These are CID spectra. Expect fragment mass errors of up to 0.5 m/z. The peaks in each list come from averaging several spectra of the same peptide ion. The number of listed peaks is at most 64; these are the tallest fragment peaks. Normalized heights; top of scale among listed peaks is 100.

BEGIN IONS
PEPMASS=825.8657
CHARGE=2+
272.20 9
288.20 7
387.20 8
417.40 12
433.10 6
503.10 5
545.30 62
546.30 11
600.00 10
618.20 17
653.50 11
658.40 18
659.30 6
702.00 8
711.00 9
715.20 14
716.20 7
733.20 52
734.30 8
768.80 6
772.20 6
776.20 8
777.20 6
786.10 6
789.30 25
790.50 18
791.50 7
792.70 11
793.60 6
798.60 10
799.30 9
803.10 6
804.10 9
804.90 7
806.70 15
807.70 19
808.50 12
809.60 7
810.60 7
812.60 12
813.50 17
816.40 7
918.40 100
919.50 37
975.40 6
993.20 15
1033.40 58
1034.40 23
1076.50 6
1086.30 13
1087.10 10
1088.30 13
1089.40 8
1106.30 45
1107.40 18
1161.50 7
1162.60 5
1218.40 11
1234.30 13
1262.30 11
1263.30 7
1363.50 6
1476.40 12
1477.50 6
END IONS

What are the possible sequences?
1. DDDSGQDPYIQELR [confident]

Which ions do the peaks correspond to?
mz,ion
288.20,y(2)+
433.10,b(4)+
545.30,y(4)+
546.30,y(4)+ M+1
600.00,b(6)-H2O+
618.20,b(6)+
653.50,y(11)++
658.40,y(5)+
659.30,y(5)+ M+1
711.00,y(12)++
715.20,b(7)-H2O+
733.20,b(7)+
734.30,b(7)+ M+1
918.40,y(7)+
919.50,y(7)+ M+1
975.40,b(9)-H2O+
993.20,b(9)+
1033.40,y(8)+
1034.40,y(8)+ M+1
1088.30,b(10)-H2O+
1106.30,b(10)+
1107.40,b(10)+ M+1
1161.50,y(9)+
1162.60,y(9)+ M+1
1218.40,y(10)+
1234.30,b(11)+
1363.50,b(12)+
1476.40,b(13)+
1477.50,b(13)+ M+1

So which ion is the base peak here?
Peak at m/z 918.40, assigned y(7)+: the last 7 residues (PYIQELR), charge 1+.

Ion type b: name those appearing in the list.
b4, b6, b7, b9, b10, b11, b12 and b13.

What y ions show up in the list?
y2, y4, y5, y7, y8, y9, y10, y11 and y12.

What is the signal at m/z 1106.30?
m/z 1106.30 is due to b(10)+, that is, the first 10 residues (DDDSGQDPYI), charge 1+.